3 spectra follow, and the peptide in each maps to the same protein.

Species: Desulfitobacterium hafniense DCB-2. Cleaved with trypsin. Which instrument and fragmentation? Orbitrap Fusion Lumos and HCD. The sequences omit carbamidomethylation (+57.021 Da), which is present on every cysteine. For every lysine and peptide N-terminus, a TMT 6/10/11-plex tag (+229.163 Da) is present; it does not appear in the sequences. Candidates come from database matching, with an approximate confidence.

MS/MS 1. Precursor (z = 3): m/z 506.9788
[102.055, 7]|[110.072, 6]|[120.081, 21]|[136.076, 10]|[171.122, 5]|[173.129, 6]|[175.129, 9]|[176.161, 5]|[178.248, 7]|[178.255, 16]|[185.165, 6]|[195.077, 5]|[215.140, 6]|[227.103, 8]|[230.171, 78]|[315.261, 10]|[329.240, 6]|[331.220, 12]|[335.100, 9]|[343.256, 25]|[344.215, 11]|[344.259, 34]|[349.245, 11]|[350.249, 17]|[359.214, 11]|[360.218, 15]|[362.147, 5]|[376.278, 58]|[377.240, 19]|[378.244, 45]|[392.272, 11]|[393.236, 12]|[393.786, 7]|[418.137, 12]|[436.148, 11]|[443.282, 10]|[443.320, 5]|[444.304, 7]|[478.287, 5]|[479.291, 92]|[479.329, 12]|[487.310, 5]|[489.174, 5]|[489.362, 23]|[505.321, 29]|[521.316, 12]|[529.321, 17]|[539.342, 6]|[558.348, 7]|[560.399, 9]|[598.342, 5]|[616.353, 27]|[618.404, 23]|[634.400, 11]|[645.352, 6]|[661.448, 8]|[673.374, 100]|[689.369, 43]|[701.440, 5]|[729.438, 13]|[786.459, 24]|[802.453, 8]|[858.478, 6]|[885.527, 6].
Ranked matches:
  LADSLETALK (99%)
Interpreted peaks:
102.055  E immonium
230.171  intact tag
315.261  a(1)
343.256  b(1)
376.278  y(1)
443.282  y(6)-H2O++
489.362  y(2)
529.321  b(3)
560.399  y(3)
598.342  b(4)-H2O
616.353  b(4)
661.448  y(4)
701.440  a(5)
729.438  b(5)
858.478  b(6)

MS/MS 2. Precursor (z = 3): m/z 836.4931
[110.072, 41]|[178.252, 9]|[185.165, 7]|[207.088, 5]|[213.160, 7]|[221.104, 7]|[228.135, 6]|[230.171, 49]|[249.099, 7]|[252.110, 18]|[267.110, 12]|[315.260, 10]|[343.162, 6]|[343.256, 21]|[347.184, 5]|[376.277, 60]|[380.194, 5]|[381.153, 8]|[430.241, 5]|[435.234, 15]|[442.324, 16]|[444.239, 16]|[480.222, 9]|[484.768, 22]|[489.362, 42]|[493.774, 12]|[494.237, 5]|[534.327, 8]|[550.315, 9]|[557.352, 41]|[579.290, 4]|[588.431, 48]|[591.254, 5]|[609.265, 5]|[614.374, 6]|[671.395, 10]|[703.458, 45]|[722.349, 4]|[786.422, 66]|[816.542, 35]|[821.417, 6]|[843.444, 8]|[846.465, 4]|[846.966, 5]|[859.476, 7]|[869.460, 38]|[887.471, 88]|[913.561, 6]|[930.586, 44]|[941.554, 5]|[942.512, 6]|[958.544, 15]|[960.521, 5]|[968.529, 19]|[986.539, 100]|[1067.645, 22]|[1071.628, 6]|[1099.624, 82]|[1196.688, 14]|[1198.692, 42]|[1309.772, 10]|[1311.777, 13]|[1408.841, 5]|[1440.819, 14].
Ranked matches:
  LVDGGDTVLVIEHNLDVIK (99%)
Interpreted peaks:
110.072  H immonium
185.165  int. VL-CO
213.160  int. VL
228.135  int. NL
230.171  intact tag
249.099  int. EH-H2O
252.110  int. HN
267.110  int. EH
315.260  a(1)
343.162  int. NLD
343.256  b(1)
376.277  y(1)
380.194  int. IEH
381.153  int. EHN
442.324  b(2)
480.222  int. HNLD
489.362  y(2)
494.237  int. IEHN
534.327  y(7)++
557.352  b(3)
588.431  y(3)
614.374  b(4)
671.395  b(5)
703.458  y(4)
786.422  b(6)
816.542  y(5)
846.465  b(14)++
846.966  b(14)++ 13C
859.476  a(7)
869.460  b(7)-H2O
887.471  b(7)
913.561  y(6)-NH3
930.586  y(6)
958.544  a(8)
960.521  b(16)++
968.529  b(8)-H2O
986.539  b(8)
1067.645  y(7)
1071.628  a(9)
1099.624  b(9)
1196.688  y(8)
1198.692  b(10)
1309.772  y(9)
1311.777  b(11)
1408.841  y(10)
1440.819  b(12)

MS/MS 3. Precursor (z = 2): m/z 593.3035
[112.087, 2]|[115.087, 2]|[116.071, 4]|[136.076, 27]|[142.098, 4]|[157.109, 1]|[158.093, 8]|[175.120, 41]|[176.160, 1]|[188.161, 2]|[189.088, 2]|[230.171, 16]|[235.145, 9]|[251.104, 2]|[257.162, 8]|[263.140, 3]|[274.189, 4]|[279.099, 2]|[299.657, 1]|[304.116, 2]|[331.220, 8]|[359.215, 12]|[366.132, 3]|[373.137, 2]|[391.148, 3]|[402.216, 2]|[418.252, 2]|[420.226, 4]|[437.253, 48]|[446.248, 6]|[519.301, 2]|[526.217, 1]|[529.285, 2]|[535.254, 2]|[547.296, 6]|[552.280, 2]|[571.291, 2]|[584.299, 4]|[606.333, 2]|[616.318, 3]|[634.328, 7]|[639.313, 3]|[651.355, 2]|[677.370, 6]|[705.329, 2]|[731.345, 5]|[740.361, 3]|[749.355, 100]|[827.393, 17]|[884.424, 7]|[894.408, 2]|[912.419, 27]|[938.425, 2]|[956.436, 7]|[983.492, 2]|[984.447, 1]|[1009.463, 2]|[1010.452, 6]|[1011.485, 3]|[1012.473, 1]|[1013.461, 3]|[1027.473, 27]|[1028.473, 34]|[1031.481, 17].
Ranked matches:
  ESTSDYVR (99%)
Interpreted peaks:
112.087  R-NH3 immonium
136.076  Y immonium
157.109  y(1)-H2O
158.093  y(1)-NH3
175.120  y(1)
189.088  int. ST
230.171  intact tag
235.145  int. YV-CO
251.104  int. DY-CO
257.162  y(2)-NH3
263.140  int. YV
274.189  y(2)
279.099  int. DY
304.116  int. TSD
331.220  a(1)
359.215  b(1)
366.132  int. SDY
391.148  int. STSD
418.252  a(2)
420.226  y(3)-NH3
437.253  y(3)
446.248  b(2)
519.301  a(3)
529.285  b(3)-H2O
535.254  y(4)-NH3
547.296  b(3)
552.280  y(4)
584.299  precursor-H2O++
606.333  a(4)
616.318  b(4)-H2O
634.328  b(4)
639.313  y(5)
731.345  b(5)-H2O
740.361  y(6)
749.355  b(5)
827.393  y(7)
884.424  a(6)
894.408  b(6)-H2O
912.419  b(6)
983.492  a(7)
1011.485  b(7)

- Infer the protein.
  UvrABC system protein A (uvrA, B8FYX7).

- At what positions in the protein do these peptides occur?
  LADSLETALK (219-228), ESTSDYVR (387-394), LVDGGDTVLVIEHNLDVIK (877-895).

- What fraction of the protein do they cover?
  Sequence coverage is 4% (37 of 940 residues).